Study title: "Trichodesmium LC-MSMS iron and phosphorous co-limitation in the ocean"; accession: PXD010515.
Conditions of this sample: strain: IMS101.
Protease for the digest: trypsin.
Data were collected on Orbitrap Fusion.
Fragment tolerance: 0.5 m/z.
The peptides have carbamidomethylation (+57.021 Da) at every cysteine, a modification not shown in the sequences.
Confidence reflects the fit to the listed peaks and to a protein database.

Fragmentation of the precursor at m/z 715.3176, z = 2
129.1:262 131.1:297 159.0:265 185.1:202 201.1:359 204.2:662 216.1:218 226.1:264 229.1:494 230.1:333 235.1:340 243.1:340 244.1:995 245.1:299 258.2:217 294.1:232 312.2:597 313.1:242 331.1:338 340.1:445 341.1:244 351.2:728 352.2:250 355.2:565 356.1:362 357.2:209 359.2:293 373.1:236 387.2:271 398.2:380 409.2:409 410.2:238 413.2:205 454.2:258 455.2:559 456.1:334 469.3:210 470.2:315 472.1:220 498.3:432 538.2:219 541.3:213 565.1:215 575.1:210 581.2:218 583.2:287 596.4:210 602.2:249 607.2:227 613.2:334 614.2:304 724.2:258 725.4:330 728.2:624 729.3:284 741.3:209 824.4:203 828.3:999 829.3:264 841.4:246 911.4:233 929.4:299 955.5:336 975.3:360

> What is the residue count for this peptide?
The peptide has 12 residues.

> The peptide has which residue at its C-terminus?
Lysine [K].

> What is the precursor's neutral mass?
Mass (neutral) 1428.621 Da, computed as (m/z − 1.00728) × 2.

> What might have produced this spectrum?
{"(pyro)-QDIDFSQDFFGK": "99%"}

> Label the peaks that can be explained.
828.3: y7
351.2: y3
204.2: y2
312.2: a3
455.2: b4
340.1: b3
498.3: y4
975.3: y8
613.2: y5
829.3: y7 M+1
129.1: y1-H2O
352.2: y3 M+1
602.2: b5
741.3: y6

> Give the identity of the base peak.
The identity of the m/z 828.3 peak is y7: the last 7 residues (SQDFFGK), charge 1+.